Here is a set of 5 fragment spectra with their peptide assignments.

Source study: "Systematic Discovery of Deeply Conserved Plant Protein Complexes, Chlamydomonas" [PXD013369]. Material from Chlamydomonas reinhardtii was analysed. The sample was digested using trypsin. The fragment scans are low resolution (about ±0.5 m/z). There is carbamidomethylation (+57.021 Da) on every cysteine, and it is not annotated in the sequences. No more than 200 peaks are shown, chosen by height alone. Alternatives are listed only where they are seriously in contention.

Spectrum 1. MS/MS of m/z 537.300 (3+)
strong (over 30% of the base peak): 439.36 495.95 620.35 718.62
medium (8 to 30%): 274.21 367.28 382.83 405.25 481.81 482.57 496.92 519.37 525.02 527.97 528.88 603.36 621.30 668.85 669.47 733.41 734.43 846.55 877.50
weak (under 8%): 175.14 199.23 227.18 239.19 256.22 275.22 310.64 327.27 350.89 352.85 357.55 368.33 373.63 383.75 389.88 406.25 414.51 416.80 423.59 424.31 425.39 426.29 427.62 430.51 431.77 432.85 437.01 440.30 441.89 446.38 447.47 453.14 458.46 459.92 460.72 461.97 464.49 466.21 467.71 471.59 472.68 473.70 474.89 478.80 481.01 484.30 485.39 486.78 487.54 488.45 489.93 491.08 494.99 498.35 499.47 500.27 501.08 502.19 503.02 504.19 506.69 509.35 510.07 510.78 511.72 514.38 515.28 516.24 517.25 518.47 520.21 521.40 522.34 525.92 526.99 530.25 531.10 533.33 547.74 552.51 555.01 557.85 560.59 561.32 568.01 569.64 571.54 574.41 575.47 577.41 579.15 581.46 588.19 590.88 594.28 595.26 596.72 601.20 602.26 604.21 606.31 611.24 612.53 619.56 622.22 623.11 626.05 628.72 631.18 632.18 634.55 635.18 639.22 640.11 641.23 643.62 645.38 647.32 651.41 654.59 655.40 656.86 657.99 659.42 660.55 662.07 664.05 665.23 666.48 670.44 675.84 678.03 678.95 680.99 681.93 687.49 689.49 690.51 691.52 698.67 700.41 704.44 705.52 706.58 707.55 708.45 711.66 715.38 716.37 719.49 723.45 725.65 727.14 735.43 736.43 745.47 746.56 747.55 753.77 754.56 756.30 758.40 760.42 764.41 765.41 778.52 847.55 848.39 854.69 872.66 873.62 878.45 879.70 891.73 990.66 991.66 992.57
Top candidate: VRPEGPQLISQMVR, near certain, 99%
Molecular formula: C69H120N22O20S
Cleavages seen: 7 of 13
Peaks accounted for: 175.14 (y1), 274.21 (y2), 367.28 (y6^2), 382.83 (b7^2), 405.25 (y3), 406.25 (y3 M+1), 439.36 (b8^2), 495.95 (b9^2), 533.33 (y4), 603.36 (b11^2), 620.35 (y5), 621.30 (y5 M+1), 668.85 (b12^2 or y12-H2O^2), 718.62 (b13^2), 733.41 (y6), 734.43 (y6 M+1), 764.41 (b7), 765.41 (b7 M+1), 846.55 (y7), 847.55 (y7 M+1), 877.50 (b8), 878.45 (b8 M+1)

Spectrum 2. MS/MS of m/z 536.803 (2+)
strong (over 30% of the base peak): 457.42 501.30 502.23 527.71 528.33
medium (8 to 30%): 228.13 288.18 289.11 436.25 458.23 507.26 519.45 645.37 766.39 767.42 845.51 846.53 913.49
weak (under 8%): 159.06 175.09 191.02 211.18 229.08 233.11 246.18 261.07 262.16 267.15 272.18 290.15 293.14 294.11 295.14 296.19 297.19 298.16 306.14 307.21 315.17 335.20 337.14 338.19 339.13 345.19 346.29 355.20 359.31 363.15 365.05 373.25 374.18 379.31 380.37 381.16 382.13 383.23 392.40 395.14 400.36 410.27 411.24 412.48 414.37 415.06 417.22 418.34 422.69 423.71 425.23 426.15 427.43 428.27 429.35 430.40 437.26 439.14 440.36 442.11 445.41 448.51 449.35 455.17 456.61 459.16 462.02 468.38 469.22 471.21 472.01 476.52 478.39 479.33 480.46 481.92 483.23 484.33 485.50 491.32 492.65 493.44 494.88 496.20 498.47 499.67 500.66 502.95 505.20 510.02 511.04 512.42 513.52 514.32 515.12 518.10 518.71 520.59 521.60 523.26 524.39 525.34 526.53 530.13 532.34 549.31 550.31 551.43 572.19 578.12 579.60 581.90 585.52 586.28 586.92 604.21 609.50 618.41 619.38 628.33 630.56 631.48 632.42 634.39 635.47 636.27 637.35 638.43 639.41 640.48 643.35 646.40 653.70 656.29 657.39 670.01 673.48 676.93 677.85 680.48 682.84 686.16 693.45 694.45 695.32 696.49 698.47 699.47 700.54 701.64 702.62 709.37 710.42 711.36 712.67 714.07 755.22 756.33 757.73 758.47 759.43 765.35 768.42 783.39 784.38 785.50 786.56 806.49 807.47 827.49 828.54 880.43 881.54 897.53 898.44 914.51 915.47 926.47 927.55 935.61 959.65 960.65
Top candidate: INSLIDELR, near certain, 99%
Molecular formula: C46H81N13O16
Cleavages seen: 8 of 8
Peaks accounted for: 175.09 (y1), 211.18 (b2-NH3), 228.13 (b2), 288.18 (y2), 315.17 (b3), 410.27 (b4-H2O), 411.24 (b4-NH3), 417.22 (y3), 418.34 (y3 M+1), 428.27 (b4), 429.35 (b4 M+1), 523.26 (b5-H2O), 524.39 (b5-NH3), 527.71 (prec-H2O^2), 532.34 (y4), 645.37 (y5), 646.40 (y5 M+1), 656.29 (b6), 657.39 (b6 M+1), 758.47 (y6), 759.43 (y6 M+1), 785.50 (b7), 786.56 (b7 M+1), 827.49 (y7-H2O), 828.54 (y7-H2O M+1), 845.51 (y7), 846.53 (y7 M+1), 959.65 (y8), 960.65 (y8 M+1)

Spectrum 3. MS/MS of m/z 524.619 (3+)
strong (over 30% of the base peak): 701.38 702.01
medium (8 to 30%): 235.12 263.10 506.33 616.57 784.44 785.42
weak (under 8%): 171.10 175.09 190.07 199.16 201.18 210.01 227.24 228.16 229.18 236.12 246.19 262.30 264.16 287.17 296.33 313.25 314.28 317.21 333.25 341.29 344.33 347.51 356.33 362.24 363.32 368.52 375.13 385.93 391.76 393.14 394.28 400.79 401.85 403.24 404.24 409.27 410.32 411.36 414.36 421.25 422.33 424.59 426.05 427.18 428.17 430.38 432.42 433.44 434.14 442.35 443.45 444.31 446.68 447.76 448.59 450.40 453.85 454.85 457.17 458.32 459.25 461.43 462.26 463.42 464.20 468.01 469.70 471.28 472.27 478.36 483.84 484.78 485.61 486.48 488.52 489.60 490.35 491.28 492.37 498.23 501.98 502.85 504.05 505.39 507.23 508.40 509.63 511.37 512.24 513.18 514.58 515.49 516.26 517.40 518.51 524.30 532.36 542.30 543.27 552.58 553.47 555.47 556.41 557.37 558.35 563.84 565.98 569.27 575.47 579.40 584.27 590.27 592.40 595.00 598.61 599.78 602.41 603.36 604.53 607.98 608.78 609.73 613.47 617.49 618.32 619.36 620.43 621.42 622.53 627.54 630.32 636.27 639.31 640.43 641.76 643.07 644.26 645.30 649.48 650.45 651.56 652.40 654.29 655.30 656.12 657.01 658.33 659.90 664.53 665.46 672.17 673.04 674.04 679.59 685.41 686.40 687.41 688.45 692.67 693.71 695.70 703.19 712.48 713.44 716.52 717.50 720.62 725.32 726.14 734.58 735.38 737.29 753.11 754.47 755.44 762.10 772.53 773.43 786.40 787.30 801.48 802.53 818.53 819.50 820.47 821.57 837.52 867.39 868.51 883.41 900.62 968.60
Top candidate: GIGLTQSDIPEWKK, near certain, 99%
Molecular formula: C71H114N18O22
Cleavages seen: 6 of 13
Peaks accounted for: 171.10 (b2), 228.16 (b3), 341.29 (b4), 461.43 (y3), 501.98 (y8^2), 556.41 (b11^2), 565.98 (y9^2), 616.57 (y10^2), 673.04 (y11^2), 701.38 (y12^2)

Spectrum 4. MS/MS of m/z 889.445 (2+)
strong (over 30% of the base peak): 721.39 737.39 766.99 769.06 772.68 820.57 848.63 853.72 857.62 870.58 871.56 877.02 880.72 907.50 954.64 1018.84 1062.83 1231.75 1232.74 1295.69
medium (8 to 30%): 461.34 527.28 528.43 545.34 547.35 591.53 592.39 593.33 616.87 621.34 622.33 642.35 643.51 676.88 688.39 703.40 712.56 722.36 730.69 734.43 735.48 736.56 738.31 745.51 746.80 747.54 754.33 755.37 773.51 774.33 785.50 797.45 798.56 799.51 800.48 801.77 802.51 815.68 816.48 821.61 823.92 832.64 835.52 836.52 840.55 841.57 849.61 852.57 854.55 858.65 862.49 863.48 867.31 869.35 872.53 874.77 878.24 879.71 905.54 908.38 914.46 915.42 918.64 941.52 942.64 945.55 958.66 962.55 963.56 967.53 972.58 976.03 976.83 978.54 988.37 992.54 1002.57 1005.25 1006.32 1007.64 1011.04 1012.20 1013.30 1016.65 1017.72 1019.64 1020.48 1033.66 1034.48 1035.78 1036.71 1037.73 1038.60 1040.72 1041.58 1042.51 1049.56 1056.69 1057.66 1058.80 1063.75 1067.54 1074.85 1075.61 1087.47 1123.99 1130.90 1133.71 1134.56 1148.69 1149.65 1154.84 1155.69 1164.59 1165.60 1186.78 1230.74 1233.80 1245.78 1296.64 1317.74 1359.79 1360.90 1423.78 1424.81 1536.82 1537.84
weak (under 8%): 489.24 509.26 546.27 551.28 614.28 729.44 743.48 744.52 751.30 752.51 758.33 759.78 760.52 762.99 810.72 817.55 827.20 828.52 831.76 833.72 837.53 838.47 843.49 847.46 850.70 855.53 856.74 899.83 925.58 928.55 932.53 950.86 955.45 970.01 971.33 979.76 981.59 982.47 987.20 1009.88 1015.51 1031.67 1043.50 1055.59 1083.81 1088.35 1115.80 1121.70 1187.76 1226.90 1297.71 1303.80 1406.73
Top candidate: LQLQM[Oxidation]DAAAVEMSNLK, very likely, 85%; LQLQMDAAAVEM[Oxidation]SNLK, long shot, 10%
Molecular formula: C74H128N20O26S2
Cleavages seen: 10 of 15
Peaks accounted for, assuming the first: 461.34 (y4), 592.39 (y5), 721.39 (y6), 722.36 (y6 M+1), 745.51 (b6), 769.06 (y14^2), 802.51 (y7-H2O), 816.48 (b7), 817.55 (b7 M+1), 820.57 (y7), 821.61 (y7 M+1), 880.72 (prec-H2O^2), 941.52 (b9-NH3), 945.55 (y9-NH3), 962.55 (y9), 963.56 (y9 M+1), 1015.51 (y10-H2O), 1033.66 (y10), 1034.48 (y10 M+1), 1057.66 (b10), 1058.80 (b10 M+1), 1148.69 (y11), 1149.65 (y11 M+1), 1295.69 (y12), 1296.64 (y12 M+1), 1317.74 (b12), 1406.73 (y13-NH3), 1423.78 (y13), 1424.81 (y13 M+1), 1536.82 (y14), 1537.84 (y14 M+1)

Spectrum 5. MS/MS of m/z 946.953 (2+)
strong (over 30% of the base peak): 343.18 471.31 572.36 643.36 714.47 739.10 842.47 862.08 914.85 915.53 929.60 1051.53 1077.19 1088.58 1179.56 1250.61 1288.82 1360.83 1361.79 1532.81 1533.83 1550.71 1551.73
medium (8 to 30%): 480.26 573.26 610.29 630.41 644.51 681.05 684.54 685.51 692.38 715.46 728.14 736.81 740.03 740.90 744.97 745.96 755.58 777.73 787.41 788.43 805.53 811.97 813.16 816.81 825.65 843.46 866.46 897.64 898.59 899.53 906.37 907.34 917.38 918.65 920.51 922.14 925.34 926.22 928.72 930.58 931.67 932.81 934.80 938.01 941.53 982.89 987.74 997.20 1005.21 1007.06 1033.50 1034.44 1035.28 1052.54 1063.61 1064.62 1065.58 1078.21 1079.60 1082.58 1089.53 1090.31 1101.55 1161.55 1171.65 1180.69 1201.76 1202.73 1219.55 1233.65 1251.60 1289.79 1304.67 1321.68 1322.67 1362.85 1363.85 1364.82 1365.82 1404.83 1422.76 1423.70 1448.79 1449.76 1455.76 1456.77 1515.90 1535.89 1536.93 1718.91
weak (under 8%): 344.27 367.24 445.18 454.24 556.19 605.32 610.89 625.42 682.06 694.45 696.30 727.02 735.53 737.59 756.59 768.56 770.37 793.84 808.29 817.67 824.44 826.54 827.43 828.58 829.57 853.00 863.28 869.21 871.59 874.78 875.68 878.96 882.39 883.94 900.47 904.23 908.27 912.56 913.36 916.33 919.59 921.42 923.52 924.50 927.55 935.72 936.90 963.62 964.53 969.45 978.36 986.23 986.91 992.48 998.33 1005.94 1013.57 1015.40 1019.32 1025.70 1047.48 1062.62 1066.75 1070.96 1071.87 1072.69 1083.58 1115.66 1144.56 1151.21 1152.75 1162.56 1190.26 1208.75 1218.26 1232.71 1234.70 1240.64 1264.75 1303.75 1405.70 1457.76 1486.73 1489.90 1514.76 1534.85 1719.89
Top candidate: SGVNSCSLM[Oxidation]VQAATQPAR, near certain, 99%
Molecular formula: C75H129N25O28S2
Cleavages seen: 14 of 17
Peaks accounted for: 343.18 (y3), 445.18 (b5), 454.24 (y4-NH3), 471.31 (y4), 572.36 (y5), 573.26 (y5 M+1), 605.32 (b6), 625.42 (y6-H2O), 643.36 (y6), 644.51 (y6 M+1), 692.38 (b7), 714.47 (y7), 715.46 (y7 M+1), 787.41 (b8-H2O), 805.53 (b8), 824.44 (y8-H2O), 825.65 (y15^2), 842.47 (y8), 843.46 (y8 M+1), 923.52 (y9-H2O), 938.01 (prec-H2O^2), 941.53 (y9), 1033.50 (b10-H2O), 1034.44 (b10-NH3), 1035.28 (b10-NH3 M+1), 1051.53 (b10), 1052.54 (b10 M+1), 1088.58 (y10), 1089.53 (y10 M+1), 1161.55 (b11-H2O), 1179.56 (b11), 1180.69 (b11 M+1), 1201.76 (y11), 1202.73 (y11 M+1), 1250.61 (b12), 1251.60 (b12 M+1), 1288.82 (y12), 1289.79 (y12 M+1), 1321.68 (b13), 1322.67 (b13 M+1), 1422.76 (b14), 1423.70 (b14 M+1), 1448.79 (y13), 1449.76 (y13 M+1), 1532.81 (b15-H2O), 1533.83 (b15-H2O M+1), 1535.89 (y14), 1536.93 (y14 M+1), 1550.71 (b15), 1551.73 (b15 M+1), 1718.91 (b17), 1719.89 (b17 M+1)